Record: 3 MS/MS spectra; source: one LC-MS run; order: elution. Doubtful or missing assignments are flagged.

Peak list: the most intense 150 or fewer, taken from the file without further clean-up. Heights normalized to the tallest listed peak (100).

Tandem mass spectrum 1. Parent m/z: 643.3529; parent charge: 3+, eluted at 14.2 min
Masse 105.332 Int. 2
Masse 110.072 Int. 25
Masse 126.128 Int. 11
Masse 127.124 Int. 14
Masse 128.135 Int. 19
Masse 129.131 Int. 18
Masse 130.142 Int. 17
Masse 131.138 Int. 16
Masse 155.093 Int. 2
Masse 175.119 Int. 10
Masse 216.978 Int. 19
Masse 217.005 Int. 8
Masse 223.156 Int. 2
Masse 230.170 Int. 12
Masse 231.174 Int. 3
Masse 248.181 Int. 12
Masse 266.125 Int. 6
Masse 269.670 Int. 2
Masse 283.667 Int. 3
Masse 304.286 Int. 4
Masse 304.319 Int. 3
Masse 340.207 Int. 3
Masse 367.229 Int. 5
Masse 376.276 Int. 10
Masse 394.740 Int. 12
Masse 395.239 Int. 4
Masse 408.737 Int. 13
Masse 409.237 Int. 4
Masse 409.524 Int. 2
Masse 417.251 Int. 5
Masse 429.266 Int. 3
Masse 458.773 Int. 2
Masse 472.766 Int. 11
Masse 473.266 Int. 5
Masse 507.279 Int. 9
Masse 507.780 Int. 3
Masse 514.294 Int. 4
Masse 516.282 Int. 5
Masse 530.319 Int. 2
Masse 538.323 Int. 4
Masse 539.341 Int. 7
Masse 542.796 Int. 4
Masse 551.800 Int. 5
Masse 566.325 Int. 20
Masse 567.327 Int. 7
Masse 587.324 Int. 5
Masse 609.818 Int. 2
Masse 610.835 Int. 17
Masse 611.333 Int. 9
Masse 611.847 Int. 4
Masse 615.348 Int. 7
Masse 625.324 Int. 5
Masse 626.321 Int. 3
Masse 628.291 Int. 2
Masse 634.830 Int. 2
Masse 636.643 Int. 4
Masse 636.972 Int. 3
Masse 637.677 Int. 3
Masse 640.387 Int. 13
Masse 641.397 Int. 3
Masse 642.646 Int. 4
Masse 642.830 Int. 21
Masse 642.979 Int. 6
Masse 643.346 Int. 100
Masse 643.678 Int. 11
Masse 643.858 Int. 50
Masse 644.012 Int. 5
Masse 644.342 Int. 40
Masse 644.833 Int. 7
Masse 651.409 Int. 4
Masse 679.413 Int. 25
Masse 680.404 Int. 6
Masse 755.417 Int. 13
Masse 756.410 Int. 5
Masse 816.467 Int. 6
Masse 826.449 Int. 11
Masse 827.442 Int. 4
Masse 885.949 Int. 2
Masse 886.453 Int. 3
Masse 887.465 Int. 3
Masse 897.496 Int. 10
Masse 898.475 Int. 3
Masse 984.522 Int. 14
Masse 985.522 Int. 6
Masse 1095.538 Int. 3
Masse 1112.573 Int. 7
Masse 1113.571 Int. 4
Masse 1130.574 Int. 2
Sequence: [TMT6plex]-AQHLHQSAADTYK[TMT6plex] (prob. 75%)
Peaks accounted for:
* 679.413 = b4
* 110.072 = immonium H
* 566.325 = b3
* 128.135 = tag reporter
* 129.131 = tag reporter
* 130.142 = tag reporter
* 131.138 = tag reporter
* 984.522 = y7
* 127.124 = tag reporter
* 408.737 = b5 2+
* 640.387 = y3
* 755.417 = y4
* 230.170 = cleaved tag
* 126.128 = tag reporter
* 472.766 = b6 2+
* 826.449 = y5
* 376.276 = y1
* 897.496 = y6
* 507.279 = b7-H2O 2+
* 539.341 = y2
* 1112.573 = y8
* 567.327 = b3 iso1
* 816.467 = b5
* 266.125 = int. QH
* 985.522 = y7 iso1
* 516.282 = b7 2+
* 551.800 = b8 2+
* 625.324 = y9 2+
* 473.266 = b6 2+ iso1
* 587.324 = b9 2+
* 409.237 = b5 2+ iso1
* 542.796 = b8-H2O 2+
* 538.323 = a3
* 1113.571 = y8 iso1
* 1095.538 = y8-NH3
* 283.667 = b3 2+
* 637.677 = parent-NH3 3+
* 231.174 = cleaved tag iso1
* 340.207 = b4 2+
* 507.780 = b7-H2O 2+ iso1
* 429.266 = b2

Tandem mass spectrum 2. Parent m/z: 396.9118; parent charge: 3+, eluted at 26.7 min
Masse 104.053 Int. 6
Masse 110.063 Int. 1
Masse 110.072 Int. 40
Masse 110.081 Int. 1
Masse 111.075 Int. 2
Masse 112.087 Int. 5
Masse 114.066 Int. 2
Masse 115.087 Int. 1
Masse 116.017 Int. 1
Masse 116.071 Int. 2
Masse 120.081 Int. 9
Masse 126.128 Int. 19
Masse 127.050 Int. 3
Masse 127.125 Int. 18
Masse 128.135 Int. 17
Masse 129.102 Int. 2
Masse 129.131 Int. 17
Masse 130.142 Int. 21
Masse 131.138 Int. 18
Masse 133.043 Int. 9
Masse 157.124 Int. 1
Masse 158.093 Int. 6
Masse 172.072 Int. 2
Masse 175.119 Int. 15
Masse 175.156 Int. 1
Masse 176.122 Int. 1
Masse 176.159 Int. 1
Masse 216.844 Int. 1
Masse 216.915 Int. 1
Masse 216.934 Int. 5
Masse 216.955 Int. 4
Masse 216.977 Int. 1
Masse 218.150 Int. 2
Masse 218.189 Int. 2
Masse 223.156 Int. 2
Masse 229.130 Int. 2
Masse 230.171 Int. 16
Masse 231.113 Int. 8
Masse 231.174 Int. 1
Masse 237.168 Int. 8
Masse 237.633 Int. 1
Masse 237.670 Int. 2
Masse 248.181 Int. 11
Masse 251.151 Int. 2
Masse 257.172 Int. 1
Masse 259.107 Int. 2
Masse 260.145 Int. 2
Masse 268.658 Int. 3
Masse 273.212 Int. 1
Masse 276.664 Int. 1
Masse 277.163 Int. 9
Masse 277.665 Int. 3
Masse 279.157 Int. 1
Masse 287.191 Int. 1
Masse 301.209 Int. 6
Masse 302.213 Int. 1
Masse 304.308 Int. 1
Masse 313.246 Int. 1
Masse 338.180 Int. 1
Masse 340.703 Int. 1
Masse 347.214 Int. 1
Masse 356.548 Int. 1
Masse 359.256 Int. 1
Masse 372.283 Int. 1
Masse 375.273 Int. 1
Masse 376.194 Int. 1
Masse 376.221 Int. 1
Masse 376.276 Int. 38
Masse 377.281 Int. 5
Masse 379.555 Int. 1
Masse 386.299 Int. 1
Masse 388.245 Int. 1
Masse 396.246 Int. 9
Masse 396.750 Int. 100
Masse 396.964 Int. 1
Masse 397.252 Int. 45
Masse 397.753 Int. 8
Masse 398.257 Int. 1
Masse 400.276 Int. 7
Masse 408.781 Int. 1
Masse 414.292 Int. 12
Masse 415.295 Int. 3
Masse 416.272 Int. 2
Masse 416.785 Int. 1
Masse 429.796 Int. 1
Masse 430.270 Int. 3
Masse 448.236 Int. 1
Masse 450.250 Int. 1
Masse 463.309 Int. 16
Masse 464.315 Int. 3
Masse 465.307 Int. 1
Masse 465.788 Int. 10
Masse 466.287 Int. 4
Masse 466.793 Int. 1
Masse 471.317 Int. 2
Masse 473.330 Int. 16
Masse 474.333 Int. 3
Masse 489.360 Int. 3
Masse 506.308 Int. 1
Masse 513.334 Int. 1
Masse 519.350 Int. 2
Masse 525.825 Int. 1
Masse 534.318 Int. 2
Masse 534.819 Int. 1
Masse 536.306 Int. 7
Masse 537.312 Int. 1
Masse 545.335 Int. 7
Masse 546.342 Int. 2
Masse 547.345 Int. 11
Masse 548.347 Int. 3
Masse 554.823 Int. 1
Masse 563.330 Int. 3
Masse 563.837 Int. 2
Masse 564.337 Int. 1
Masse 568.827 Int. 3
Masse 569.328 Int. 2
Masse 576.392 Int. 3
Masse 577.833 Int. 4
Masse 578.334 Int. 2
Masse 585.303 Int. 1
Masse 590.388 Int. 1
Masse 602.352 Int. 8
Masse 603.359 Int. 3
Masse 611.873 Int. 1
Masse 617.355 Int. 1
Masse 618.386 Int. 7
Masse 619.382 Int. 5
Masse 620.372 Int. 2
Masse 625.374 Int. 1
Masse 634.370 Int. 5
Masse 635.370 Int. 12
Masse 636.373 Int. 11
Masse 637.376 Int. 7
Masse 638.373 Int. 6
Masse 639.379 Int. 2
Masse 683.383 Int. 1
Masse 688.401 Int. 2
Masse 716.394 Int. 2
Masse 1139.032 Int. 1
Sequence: [TMT6plex]-AIMGNPK[TMT6plex] (prob. 98%)
Peaks accounted for:
* 376.276 = y1
* 130.142 = tag reporter
* 126.128 = tag reporter
* 131.138 = tag reporter
* 127.125 = tag reporter
* 128.135 = tag reporter
* 129.131 = tag reporter
* 473.330 = y2
* 230.171 = cleaved tag
* 414.292 = b2
* 237.168 = y2 2+
* 602.352 = b4
* 545.335 = b3
* 104.053 = immonium M
* 301.209 = b1
* 377.281 = y1 iso1
* 474.333 = y2 iso1
* 415.295 = b2 iso1
* 603.359 = b4 iso1
* 237.670 = y2 2+ iso1
* 716.394 = b5
* 546.342 = b3 iso1
* 688.401 = a5
* 231.174 = cleaved tag iso1
* 386.299 = a2
* 273.212 = a1
* 302.213 = b1 iso1

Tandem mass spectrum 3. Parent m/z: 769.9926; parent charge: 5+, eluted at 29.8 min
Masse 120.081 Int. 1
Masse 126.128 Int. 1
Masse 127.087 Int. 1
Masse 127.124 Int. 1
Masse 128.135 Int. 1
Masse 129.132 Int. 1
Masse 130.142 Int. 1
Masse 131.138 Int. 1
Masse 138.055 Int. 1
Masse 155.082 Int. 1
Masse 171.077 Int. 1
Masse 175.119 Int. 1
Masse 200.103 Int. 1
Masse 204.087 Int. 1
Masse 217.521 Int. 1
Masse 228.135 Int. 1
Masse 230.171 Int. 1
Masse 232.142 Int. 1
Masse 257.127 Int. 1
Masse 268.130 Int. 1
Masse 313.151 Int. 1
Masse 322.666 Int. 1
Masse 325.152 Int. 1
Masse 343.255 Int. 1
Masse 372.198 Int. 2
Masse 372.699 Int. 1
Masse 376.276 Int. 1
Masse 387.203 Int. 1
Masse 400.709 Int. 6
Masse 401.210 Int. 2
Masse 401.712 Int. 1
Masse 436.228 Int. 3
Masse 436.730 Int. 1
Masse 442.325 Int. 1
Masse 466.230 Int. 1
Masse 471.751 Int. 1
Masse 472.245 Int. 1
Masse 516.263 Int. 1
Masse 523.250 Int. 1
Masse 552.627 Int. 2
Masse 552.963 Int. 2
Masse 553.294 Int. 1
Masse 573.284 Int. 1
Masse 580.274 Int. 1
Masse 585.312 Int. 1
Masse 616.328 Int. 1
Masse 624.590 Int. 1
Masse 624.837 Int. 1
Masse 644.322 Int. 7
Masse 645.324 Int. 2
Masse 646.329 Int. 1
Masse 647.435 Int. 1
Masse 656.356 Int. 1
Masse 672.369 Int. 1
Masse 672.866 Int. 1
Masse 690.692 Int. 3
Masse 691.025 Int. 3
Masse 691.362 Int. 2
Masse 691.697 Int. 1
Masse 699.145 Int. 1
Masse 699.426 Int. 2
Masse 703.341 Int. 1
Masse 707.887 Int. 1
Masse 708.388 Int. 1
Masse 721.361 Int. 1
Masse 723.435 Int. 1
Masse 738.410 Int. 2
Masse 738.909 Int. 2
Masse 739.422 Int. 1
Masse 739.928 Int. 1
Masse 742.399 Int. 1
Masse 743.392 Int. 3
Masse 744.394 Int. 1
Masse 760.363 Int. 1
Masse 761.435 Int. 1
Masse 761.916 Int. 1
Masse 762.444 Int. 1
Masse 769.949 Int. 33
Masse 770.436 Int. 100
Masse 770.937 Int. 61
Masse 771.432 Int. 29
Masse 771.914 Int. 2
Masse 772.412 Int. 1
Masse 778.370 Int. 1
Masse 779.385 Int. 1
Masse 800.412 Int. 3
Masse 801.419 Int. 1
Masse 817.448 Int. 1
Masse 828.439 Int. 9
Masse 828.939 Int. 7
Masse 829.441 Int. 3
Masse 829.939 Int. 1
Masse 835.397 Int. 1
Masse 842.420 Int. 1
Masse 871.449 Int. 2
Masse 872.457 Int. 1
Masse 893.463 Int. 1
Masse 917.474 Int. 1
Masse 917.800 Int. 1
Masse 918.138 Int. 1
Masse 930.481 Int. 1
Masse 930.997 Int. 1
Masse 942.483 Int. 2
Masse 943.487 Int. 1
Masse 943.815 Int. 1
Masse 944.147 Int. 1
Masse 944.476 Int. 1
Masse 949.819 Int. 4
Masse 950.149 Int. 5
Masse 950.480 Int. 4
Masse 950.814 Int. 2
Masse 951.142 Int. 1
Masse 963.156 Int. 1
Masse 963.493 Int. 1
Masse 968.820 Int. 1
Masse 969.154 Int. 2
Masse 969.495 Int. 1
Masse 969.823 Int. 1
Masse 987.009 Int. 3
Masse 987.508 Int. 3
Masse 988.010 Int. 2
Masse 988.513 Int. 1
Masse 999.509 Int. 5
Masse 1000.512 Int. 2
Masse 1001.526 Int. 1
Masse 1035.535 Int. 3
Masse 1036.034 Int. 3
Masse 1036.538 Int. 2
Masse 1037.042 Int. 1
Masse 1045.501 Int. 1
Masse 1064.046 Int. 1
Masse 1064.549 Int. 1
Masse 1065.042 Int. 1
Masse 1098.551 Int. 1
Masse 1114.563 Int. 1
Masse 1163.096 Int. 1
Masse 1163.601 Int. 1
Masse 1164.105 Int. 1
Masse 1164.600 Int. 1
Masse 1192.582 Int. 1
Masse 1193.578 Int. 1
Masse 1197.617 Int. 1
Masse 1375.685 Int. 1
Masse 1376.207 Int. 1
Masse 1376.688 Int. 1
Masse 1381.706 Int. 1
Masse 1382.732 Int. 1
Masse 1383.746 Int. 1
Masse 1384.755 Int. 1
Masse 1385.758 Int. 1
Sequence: no confident match

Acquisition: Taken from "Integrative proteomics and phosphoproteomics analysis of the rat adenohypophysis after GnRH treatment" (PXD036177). The sample under study is from Rattus norvegicus. The sample: material: adenohypophysis; multiplexed conditions: negative control and GnRH (gonadorelin) treated. The protein sample was treated with trypsin for digestion. These are HCD spectra acquired on Q Exactive HF.